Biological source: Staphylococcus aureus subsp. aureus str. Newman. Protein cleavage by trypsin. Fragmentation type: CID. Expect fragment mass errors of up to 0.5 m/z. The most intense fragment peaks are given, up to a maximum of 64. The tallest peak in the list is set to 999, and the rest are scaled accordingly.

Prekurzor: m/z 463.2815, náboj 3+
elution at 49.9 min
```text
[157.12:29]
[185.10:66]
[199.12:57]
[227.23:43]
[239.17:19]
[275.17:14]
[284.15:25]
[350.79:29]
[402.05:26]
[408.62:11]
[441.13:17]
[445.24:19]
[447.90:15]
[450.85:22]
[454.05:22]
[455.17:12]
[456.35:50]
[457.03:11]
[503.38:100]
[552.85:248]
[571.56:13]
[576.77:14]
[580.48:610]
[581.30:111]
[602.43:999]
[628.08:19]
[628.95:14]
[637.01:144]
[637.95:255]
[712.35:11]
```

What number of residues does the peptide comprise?
A total of 14 residues.

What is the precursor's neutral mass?
1386.823 Da, the result of (m/z minus 1.00728) times 3.

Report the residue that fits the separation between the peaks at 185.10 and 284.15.
The difference is 99.05, which corresponds to valine (V), residue mass 99.07.

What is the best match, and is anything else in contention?
IAVVAPTYAGGLKK
Confidence in the match: very strong, 99%

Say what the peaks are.
y10++	503.38
y11++	552.85
y12++	602.43
y12+++	402.05
y13++	637.95
b2	185.10
b3	284.15
a2	157.12

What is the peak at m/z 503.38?
For m/z 503.38, the assignment is y10++: the last 10 residues (APTYAGGLKK), charge 2+.

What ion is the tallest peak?
m/z 602.43: y12++, the last 12 residues (VVAPTYAGGLKK), charge 2+.

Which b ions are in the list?
b2 and b3.